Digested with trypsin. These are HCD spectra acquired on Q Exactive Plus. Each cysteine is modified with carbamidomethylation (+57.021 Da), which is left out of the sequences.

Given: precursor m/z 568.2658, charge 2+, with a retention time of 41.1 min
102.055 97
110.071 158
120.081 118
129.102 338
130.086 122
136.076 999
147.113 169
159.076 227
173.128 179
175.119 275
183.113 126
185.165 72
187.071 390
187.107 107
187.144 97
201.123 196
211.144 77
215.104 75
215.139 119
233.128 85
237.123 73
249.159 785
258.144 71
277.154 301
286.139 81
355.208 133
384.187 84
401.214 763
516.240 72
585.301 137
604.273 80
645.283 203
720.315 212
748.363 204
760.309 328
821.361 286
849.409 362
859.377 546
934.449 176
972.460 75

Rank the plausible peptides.
YLVDEDPER
Conf.: 99%

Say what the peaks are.
- y1, 175.119
- y3, 401.214
- y4, 516.240
- y5, 645.283
- y6, 760.309
- y7, 859.377
- y8, 972.460
- b2, 277.154
- y3-NH3, 384.187
- a2, 249.159
- int. VD-CO, 187.107
- int. VD, 215.104
- immonium E, 102.055
- immonium Y, 136.076